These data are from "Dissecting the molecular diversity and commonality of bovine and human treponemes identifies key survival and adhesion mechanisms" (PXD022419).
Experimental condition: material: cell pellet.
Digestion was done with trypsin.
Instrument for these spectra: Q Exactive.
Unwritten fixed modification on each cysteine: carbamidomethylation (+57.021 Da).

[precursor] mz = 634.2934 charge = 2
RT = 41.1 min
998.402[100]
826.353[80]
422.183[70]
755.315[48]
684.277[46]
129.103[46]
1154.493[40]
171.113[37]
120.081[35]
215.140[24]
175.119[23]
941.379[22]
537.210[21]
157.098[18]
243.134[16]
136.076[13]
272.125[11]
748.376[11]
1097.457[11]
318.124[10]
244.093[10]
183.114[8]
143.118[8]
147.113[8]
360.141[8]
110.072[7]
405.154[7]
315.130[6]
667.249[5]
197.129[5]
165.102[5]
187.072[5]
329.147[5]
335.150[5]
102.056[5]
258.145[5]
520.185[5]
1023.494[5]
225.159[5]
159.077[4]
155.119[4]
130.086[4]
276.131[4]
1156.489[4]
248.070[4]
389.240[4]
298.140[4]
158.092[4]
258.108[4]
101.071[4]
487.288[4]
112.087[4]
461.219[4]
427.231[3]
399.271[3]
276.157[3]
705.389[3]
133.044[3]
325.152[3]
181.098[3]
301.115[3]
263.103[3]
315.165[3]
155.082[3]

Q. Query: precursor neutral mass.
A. Using (m/z − 1.00728) × 2, the mass is 1266.572 Da.

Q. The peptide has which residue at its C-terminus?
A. R, arginine.

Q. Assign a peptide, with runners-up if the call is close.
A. IGVGDAAFDSCR (firm, 99%)

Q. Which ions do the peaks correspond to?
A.
175.119  y1
335.150  y2
422.183  y3
537.210  y4
684.277  y5
755.315  y6
826.353  y7
941.379  y8
998.402  y9
1154.493  y11
171.113  b2
158.092  y1-NH3
318.124  y2-NH3
405.154  y3-NH3
520.185  y4-NH3
667.249  y5-NH3
143.118  a2
129.103  int(GV-CO)
157.098  int(GV)
159.077  int(DA-CO)
187.072  int(DA)
244.093  int(GDA)
248.070  int(SC)
258.108  int(DAA)
263.103  int(FD)
272.125  int(VGD)
315.130  int(GDAA)
329.147  int(GVGD)
112.087  R-NH3 immonium
120.081  F immonium
133.044  C(cam) immonium

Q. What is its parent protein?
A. Endonuclease/exonuclease/phosphatase domain-containing protein (HMPREF9195_00879, A0AA87NV39, Treponema medium), residues 752 to 763.

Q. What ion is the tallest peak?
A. The signal at m/z 998.402 corresponds to y9, namely the last 9 residues (GDAAFDSCR), charge 1+.

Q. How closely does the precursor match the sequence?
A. Calculated m/z 634.2904 implies an error of +4.7 ppm.

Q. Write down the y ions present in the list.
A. y1, y2, y3, y4, y5, y6, y7, y8, y9 and y11.